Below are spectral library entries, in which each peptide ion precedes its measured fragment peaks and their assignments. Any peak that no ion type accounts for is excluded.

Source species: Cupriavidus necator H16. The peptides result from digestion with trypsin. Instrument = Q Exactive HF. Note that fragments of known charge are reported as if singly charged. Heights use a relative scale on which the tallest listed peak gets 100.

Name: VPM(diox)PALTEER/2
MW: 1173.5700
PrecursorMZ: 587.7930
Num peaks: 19
141.10 7 internal PA-CO
169.10 9 internal PA
169.13 21 a2
175.12 19 y1
197.13 17 b2
233.10 44 internal PM(diox)-CO
261.09 80 internal PM(diox)
282.18 3 internal PAL
304.16 15 y2
332.13 5 internal M(diox)PA
360.16 11 b3
408.22 7 y7^2
534.25 7 y4
538.26 7 y9^2
647.33 5 y5
718.37 5 y6
815.43 100 y7
978.45 19 y8
1075.50 4 y9
ID confidence: 90%

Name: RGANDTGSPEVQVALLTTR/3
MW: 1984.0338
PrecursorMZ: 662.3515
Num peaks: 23
101.07 41 Imm-Q
171.11 11 internal VA
175.12 48 y1
199.11 27 internal PE-CO
227.10 84 internal PE
228.13 36 internal VQ
276.17 10 y2
326.17 19 internal PEV
377.21 26 y3
454.23 12 internal PEVQ
490.30 29 y4
514.24 16 b5
603.38 51 y5
672.31 18 b7
674.42 100 y6
731.34 16 a8
741.33 15 b8-H2O
759.34 91 b8
773.49 78 y7
884.51 12 y8-NH3
901.55 50 y8
957.45 13 a10
985.43 98 b10
ID confidence: 99%